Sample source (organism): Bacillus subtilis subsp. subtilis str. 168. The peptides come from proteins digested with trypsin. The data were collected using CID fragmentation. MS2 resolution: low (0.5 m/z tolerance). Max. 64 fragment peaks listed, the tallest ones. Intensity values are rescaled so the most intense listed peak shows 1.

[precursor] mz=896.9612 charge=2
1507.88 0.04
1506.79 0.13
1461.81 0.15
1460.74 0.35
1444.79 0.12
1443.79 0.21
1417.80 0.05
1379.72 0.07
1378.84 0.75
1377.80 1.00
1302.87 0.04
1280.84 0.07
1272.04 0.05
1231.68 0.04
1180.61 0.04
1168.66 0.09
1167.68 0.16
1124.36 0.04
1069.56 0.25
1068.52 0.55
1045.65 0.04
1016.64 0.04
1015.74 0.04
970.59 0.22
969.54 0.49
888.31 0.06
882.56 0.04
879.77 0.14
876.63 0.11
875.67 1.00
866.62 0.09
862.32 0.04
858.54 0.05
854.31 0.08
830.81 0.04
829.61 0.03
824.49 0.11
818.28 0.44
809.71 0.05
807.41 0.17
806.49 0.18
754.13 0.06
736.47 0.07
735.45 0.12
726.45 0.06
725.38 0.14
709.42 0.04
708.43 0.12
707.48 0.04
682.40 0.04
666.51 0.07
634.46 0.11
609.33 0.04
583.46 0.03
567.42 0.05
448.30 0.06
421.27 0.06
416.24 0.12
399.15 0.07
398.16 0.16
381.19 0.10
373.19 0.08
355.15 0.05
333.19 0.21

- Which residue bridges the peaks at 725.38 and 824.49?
  The spacing comes out at 99.11. That corresponds to valine (V), residue mass 99.07.

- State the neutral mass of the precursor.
  The value is 1791.908 Da, the product of (m/z − 1.00728) and 2.

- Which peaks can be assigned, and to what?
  [(333.19, "y2"), (448.30, "y3"), (634.46, "y5"), (735.45, "y6"), (806.49, "y7"), (969.54, "y8"), (1068.52, "y9"), (1167.68, "y10"), (1280.84, "y11"), (1377.80, "y12"), (1506.79, "y13"), (754.13, "y13++"), (818.28, "y14++"), (416.24, "b3"), (725.38, "b6"), (824.49, "b7"), (1460.74, "b13"), (398.16, "b3-H2O"), (609.33, "b5-NH3"), (707.48, "b6-H2O"), (708.43, "b6-NH3"), (1443.79, "b13-NH3"), (709.42, "b6-NH3 13C"), (726.45, "b6 13C"), (736.47, "y6 13C"), (970.59, "y8 13C"), (1069.56, "y9 13C"), (1168.66, "y10 13C"), (1378.84, "y12 13C"), (1444.79, "b13-NH3 13C"), (1461.81, "b13 13C"), (1507.88, "y13 13C")]

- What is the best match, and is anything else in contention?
  - [Carbamyl]-DKEPLVVYATSVDWK (85%)

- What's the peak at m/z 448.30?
  The peak at m/z 448.30 is the ion y3, which here means the last 3 residues (DWK), charge 1+.

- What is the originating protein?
  Quinol oxidase subunit 2 (qoxA, P34957), residues 127 to 141.

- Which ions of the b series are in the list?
  b3, b6, b7 and b13.

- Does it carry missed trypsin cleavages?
  1: after K2.